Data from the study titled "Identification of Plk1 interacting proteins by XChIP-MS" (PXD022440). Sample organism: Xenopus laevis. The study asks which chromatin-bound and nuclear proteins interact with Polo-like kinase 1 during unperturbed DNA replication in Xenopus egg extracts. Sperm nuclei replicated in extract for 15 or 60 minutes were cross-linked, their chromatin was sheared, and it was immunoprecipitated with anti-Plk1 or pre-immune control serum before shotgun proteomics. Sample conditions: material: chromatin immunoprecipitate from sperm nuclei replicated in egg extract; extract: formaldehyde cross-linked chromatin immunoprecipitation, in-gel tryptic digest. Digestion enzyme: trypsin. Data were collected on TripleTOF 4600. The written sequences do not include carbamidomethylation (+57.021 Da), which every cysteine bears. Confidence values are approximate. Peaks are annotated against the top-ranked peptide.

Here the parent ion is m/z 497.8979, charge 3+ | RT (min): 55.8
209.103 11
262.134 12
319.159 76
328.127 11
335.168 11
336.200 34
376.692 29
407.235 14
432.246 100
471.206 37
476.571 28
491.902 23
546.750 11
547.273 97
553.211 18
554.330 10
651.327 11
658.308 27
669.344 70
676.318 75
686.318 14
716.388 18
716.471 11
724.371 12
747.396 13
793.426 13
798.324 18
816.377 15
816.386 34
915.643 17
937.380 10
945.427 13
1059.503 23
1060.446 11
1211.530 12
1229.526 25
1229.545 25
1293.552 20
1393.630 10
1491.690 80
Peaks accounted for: y4 = 432.246, y5 = 547.273, parent = 1491.690, y3 = 319.159, y6 = 676.318, b6 = 669.344, b3 = 336.200, y6-18 = 658.308, y11-64 = 1229.545, parent-18^3 = 491.902, y11 = 1293.552, b7 = 816.377, b4 = 407.235, b8 = 945.427, internal-HA = 209.103, b6^2 = 335.168, b6-18 = 651.327, b9 = 1060.446
Candidate: VVHAFDM[Oxidation]EDLGDK
Posterior probability: 99%
Also possible: none found
Mods: oxidation on M7 | Formula: C64H98N16O23S | Calculated mass: 1490.6711 Da | Precursor error: +0.5 ppm | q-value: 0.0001 | Neutral mass: 1490.672 Da | Order not shown by the fragments: F5-D6, G11-K13